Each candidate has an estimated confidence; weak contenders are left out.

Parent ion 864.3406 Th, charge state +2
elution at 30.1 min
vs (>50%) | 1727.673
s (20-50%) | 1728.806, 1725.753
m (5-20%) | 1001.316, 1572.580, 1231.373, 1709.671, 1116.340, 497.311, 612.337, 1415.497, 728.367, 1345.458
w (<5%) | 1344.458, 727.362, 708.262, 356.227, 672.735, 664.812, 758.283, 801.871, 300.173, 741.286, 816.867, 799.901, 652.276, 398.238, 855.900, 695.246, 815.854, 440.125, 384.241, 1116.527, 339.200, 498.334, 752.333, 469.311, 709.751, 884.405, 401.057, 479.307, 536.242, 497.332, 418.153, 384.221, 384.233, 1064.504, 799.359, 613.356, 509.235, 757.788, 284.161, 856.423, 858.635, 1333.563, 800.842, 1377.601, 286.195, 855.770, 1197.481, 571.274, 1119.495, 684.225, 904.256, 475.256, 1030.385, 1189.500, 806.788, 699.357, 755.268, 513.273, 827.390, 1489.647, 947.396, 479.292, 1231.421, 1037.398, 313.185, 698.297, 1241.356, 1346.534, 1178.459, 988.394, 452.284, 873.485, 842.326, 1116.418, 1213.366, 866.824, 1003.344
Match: GVGVALDDPY[+79.9663]ENY[+79.9663]R, probability 0.99
Molecular formula: C69H104N18O30P2; Monoisotopic mass: 1726.6641 Da; Intensity explained: 50%; Bonds covered: 8 of 13; Source protein: Calcium homeostasis endoplasmic reticulum protein (CHERP, Q8IWX8); Protein positions: 885-898; Taxon: Homo sapiens; Observed mass: 1726.667 Da; Stretches of unproven order: G1-G3, Y10-N12, Y13-R14
Fragment annotation: 313.185 -> b4, 384.221 -> b5, 418.153 -> y2, 469.311 -> a6, 479.292 -> b6-H2O, 497.311 -> b6, 612.337 -> b7, 672.735 -> y9++, 708.262 -> y10++, 727.362 -> b8, 757.788 -> y11++, 758.283 -> y11++ M+1, 904.256 -> y5, 1001.316 -> y6, 1116.340 -> y7, 1178.459 -> b11-H2O, 1213.366 -> y8-H2O, 1231.373 -> y8, 1344.458 -> y9, 1345.458 -> y9 M+1, 1415.497 -> y10, 1727.673 -> precursor

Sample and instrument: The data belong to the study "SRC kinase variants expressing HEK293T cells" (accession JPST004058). Species of origin: Homo sapiens. Recorded for this sample: strain: HEK293T; material: cell lysate; extract: TiO2 phosphopeptide enrichment. Proteins were subjected to digestion with trypsin.